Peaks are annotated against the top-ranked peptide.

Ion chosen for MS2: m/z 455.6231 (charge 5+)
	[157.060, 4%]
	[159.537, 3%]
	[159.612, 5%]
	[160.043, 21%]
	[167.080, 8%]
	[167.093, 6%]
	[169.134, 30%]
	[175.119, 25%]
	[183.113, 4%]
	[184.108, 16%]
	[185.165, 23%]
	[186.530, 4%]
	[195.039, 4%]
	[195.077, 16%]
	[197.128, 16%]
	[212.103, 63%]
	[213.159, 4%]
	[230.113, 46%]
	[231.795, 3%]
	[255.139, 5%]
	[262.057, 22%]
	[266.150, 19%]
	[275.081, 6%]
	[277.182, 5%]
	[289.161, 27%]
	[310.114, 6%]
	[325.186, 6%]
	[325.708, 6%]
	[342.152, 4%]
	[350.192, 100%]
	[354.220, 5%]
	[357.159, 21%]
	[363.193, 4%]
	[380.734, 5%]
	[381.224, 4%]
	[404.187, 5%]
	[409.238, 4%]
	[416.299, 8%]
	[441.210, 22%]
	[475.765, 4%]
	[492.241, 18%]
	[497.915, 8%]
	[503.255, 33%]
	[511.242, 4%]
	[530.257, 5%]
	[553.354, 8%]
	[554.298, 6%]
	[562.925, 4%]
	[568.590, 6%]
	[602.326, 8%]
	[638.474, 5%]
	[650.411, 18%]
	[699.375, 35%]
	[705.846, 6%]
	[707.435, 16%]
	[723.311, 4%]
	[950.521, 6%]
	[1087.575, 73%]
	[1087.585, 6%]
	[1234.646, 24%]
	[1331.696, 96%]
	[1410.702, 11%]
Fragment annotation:
175.119,y1
416.299,y3
553.354,y4
277.182,y4^2
650.411,y5
325.708,y5^2
950.521,y7
475.765,y7^2
1087.575,y8
363.193,y8^3
1234.646,y9
1331.696,y10
497.915,y11^3
230.113,b2
441.210,b4
554.298,b5
381.224,y6-NH3^2
212.103,b2-H2O
275.081,internal NC(cam)
310.114,internal HD(cam)
325.186,internal PNL
Peptide call: TQPNLDNC(cam)PFHD(cam)QPHLKR
ID confidence: toss-up
Competing matches: TQPNLDNC(cam)PFHDQPH(cam)LKR - long shot
Positional isomers that this scan does not fully resolve.
Observed mass: 2273.079 Da

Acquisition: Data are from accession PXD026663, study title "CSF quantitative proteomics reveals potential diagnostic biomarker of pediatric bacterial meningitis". Material from Homo sapiens was analysed. The sample: material: cerebrospinal fluid. Protein cleavage by trypsin. Measurements were performed with Q Exactive as the instrument. Fragment m/z values are singly charged equivalents where a charge could be assigned, and as recorded otherwise.